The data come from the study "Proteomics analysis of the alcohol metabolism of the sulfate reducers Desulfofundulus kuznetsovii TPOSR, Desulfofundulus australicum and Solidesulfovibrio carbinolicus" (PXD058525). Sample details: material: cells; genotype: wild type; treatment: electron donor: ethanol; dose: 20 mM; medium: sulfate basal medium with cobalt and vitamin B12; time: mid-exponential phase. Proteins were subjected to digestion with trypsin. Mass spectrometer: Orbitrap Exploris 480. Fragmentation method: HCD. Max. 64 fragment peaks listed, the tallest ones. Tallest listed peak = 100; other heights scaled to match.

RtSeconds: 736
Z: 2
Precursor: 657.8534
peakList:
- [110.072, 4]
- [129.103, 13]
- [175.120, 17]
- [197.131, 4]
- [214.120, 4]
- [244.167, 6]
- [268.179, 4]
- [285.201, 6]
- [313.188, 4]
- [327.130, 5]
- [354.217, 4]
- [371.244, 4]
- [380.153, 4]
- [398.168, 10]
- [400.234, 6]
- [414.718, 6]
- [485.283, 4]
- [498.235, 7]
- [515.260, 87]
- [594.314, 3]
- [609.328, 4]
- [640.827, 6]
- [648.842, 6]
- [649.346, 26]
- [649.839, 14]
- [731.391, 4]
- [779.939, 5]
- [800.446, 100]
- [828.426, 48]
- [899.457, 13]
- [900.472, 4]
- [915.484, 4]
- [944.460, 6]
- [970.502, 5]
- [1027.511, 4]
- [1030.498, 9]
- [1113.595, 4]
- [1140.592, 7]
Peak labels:
y1 +R: 175.120
y3 +PV: 371.244
y4 +N: 485.283
y7 +PFA: 800.446
y8 +D: 915.484
y9 +D: 1030.498
b2 +KR: 285.201
b3 +D: 400.234
b4 +D: 515.260
b8: 944.460
b10 +PV: 1140.592
y3-17: 354.217
b2-17: 268.179
b4-17: 498.235
b5-18: 594.314
precursor-18^2: 648.842
precursor-17^2: 649.346
internal PV: 197.131
Proposed peptide: KRDDPFANPVR
Probability correct: 99%
Modified residues: none | Elemental formula: C57H91N19O17 | Calculated monoisotopic mass: 1313.6840 Da | Mass error: +6.2 ppm | Bonds covered: 6 of 10 | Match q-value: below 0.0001 | Residues the ladder does not order: K1-R2, P5-A7, P9-V10